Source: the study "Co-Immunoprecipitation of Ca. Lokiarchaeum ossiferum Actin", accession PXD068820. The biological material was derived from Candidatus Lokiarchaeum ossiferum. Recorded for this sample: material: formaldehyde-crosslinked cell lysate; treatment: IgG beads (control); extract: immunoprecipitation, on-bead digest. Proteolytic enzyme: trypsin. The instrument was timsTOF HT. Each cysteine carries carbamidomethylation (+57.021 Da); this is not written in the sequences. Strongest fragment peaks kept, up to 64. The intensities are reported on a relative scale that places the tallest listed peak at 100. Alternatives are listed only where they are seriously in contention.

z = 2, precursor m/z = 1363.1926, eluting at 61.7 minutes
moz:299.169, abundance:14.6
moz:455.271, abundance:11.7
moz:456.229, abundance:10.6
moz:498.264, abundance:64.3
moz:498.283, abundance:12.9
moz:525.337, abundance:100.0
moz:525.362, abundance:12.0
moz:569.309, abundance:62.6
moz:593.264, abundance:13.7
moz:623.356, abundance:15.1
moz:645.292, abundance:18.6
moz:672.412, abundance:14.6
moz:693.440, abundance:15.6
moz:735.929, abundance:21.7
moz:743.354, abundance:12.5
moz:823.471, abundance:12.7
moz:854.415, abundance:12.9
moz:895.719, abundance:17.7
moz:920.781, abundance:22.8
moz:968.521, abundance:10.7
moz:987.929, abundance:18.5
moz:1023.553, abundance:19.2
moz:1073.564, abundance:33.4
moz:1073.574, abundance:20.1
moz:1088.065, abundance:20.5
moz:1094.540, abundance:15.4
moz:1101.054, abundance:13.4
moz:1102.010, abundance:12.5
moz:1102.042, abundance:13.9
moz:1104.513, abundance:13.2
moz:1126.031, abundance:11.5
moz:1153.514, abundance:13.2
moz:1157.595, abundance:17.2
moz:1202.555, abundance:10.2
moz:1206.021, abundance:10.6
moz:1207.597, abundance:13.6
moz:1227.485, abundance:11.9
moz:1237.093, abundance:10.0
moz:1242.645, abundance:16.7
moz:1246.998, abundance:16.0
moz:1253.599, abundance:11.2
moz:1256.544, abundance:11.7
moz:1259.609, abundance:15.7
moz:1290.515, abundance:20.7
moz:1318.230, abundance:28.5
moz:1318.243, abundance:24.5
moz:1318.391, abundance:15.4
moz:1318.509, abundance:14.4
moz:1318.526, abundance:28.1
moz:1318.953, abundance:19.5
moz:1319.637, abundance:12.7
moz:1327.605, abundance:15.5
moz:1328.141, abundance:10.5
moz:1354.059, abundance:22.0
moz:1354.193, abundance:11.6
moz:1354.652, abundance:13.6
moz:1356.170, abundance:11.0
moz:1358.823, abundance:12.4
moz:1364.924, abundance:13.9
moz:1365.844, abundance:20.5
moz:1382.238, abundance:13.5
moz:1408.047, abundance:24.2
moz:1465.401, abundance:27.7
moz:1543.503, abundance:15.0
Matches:
1) LQAVLPAESNFYNPVDIIGDAPPER - fairly confident
Modified residues: none
Calculated mass: 2724.3759 Da
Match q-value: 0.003
Protein: Acetate--CoA ligase [ADP-forming] I (NEF87_001703, A0ABY6HPG9)
Residues: 338-362
Protein's organism: Candidatus Lokiarchaeum
Order not fixed by the main ion series: L1-Q2, A3-V4, P6-A7, E8-N10, F11-D20, P22-R25
Assigned peaks:
ion	m/z
y_4	498.26
y_5	569.31
y_20^2	1101.05
y_21^2	1157.60
y_23^2	1242.65
b_5	525.34
b_7	693.44
b_10	1023.55
p-H2O^2	1354.19